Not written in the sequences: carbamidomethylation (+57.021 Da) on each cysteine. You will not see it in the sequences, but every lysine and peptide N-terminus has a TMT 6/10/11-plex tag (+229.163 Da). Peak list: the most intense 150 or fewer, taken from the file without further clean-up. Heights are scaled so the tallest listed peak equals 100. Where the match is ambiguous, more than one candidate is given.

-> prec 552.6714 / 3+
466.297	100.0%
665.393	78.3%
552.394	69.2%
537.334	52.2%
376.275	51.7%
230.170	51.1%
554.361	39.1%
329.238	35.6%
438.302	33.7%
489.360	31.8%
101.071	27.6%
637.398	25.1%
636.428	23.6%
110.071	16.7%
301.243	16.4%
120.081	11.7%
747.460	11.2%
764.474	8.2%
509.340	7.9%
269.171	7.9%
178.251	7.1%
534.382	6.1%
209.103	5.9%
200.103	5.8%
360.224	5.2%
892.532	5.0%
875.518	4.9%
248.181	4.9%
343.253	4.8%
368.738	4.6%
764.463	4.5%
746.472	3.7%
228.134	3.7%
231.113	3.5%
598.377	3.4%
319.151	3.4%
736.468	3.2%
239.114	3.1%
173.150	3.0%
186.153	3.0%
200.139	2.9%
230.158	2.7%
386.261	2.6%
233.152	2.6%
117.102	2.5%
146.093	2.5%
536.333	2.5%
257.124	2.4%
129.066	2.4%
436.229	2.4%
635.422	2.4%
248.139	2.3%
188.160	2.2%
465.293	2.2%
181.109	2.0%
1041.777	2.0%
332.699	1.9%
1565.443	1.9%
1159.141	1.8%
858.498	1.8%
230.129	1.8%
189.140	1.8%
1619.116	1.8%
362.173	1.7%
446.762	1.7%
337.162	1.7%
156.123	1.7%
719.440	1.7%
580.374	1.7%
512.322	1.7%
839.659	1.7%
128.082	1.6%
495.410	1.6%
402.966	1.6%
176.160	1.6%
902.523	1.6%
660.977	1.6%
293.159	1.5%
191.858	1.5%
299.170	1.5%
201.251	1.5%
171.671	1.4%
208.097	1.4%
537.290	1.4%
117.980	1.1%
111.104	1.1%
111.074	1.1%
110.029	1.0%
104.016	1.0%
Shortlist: {"VHAQVQQFLK": "very strong, 99%"}
Modifications: only the fixed ones; Share of listed intensity explained: 72%; Protein match: WASH complex subunit 5 (WASHC5, Q12768); Residues the ladder does not order: none
Interpreted peaks: imm. Q at 101.071; imm. H at 110.071; imm. H isotope at 111.074; imm. F at 120.081; int(HA-CO) at 181.109; int(AQ) at 200.103; int(QV-CO) at 200.139; int(HA) at 209.103; int(QV) at 228.134; cleaved tag at 230.170; int(QQ) at 257.124; b3++ at 269.171; int(AQV) at 299.170; a1 at 301.243; b1 at 329.238; int(HAQ) at 337.162; y1 at 376.275; int(HAQV) at 436.229; a2 at 438.302; b6++ at 446.762; b2 at 466.297; y2 at 489.360; a3 at 509.340; b3 at 537.334; y3 at 636.428; a4 at 637.398; b4 at 665.393; a5 at 736.468; y4-H2O at 746.472; y4-NH3 at 747.460; b5 at 764.463; y5-NH3 at 875.518

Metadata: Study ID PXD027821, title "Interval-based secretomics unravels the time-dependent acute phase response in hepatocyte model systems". The specimen is from Homo sapiens. Recorded for this sample: material: secretome (cell culture supernatant). The digesting enzyme was trypsin. The measurements were made on Q Exactive.